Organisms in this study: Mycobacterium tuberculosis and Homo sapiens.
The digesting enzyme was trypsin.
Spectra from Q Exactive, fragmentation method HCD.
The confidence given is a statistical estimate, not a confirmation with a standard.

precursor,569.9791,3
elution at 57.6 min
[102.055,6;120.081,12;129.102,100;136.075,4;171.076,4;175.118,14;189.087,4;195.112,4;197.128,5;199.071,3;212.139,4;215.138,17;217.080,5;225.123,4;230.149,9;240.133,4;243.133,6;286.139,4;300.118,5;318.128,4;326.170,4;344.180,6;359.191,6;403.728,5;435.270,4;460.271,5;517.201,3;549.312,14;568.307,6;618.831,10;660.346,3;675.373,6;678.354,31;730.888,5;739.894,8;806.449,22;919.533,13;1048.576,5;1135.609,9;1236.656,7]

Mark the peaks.
102.06 -> immonium E, 120.08 -> immonium F, 171.08 -> int. TS-H2O, 175.12 -> y1, 189.09 -> int. TS, 197.13 -> int. LT-H2O, 199.07 -> int. SE-H2O, 212.14 -> b2-H2O, 215.14 -> int. LT, 217.08 -> int. SE, 225.12 -> int. EL-H2O, 230.15 -> b2, 243.13 -> int. EL, 300.12 -> int. TSE-H2O, 318.13 -> int. TSE, 326.17 -> int. ELT-H2O, 344.18 -> int. ELT, 359.19 -> b3, 403.73 -> y6++, 435.27 -> y3, 460.27 -> y7++, 549.31 -> y4, 568.31 -> y9++, 618.83 -> y10++, 675.37 -> y11++, 678.35 -> y5, 730.89 -> y12-H2O++, 739.89 -> y12++, 806.45 -> y6, 919.53 -> y7, 1048.58 -> y8, 1135.61 -> y9, 1236.66 -> y10

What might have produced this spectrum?
TKELTSELKENFIR, 0.99

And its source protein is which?
Neutrophil gelatinase-associated lipocalin (LCN2, P80188, Homo sapiens), residues 161 to 174.

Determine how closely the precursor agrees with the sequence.
The error is -2.8 ppm, given a calculated m/z of 569.9807.

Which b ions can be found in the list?
b2 and b3.

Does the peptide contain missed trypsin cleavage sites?
The chain stayed uncut after K2 and K9, which makes 2.